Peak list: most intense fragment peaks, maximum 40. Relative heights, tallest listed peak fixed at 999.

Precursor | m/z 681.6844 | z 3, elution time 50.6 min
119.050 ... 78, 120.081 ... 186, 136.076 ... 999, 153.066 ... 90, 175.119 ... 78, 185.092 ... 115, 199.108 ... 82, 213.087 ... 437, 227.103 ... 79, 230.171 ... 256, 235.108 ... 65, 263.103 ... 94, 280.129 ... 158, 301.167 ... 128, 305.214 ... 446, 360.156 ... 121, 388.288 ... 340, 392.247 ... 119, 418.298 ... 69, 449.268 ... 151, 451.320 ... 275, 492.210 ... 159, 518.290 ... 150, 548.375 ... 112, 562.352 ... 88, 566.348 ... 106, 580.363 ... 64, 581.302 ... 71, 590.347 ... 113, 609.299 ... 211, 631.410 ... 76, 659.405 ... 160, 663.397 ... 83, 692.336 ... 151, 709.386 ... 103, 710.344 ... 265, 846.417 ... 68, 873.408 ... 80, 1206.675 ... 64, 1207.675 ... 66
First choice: [+304.2071]-AFADASM[+15.9949]NTAYEK[+304.2071]
Chance of being right: 90%
PTMs: a TMTpro tag on the N-terminus, oxidation on M7 and a TMTpro tag on K13 | Molecular formula: C77[13C]14H141N17[15N]4O29S | Organism: Arabidopsis thaliana
Matched peaks: 136.076: immonium Y, 305.214: intact tag, 451.320: y1, 120.081: immonium F, 709.386: b4, 562.352: y2-H2O, 580.363: y2

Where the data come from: Source organism: Arabidopsis thaliana. Enzymatic digestion was performed using trypsin. Fragmentation: HCD; instrument: Q Exactive HF.